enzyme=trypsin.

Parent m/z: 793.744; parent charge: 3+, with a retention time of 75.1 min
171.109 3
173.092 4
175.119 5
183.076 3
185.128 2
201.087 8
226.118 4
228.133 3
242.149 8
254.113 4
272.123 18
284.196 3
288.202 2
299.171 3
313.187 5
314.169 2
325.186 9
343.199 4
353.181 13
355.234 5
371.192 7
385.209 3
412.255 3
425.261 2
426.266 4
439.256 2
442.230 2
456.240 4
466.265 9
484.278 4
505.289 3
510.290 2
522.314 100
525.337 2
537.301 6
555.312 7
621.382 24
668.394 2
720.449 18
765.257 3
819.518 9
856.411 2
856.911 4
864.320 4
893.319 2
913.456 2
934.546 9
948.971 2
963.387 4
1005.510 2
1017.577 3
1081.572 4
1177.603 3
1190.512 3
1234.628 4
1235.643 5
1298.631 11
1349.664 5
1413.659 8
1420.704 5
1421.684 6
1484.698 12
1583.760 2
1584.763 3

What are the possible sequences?
EAAVLALGAVADGC(cam)M(ox)DVVVPHLR
Confidence: 99%

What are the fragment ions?
a2 173.092; y1 175.119; b2-H2O 183.076; int. LA 185.128; b2 201.087; int. GAV 228.133; int. AAV 242.149; b3-H2O 254.113; b3 272.123; int. AVL 284.196; y2 288.202; int. GAVA 299.171; int. ALGA 313.187; int. DVV 314.169; a4 343.199; b4-H2O 353.181; int. AAVL 355.234; b4 371.192; y3 425.261; b5-H2O 466.265; b5 484.278; y4-NH3 505.289; y4 522.314; b6-H2O 537.301; b6 555.312; y5 621.382; b7 668.394; y6 720.449; y7 819.518; y16²⁺ 856.411; y8 934.546; y9-CH4SO 1017.577; y11-CH4SO 1234.628; b14 1298.631; y12-CH4SO 1349.664; y12 1413.659; y13-CH4SO 1420.704; y13 1484.698; y14 1583.760; y14 iso1 1584.763

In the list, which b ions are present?
b2, b3, b4, b5, b6, b7 and b14.

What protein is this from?
Importin N-terminal domain-containing protein (SMACR_02551, A0A8S8ZGY0), residues 450 to 472.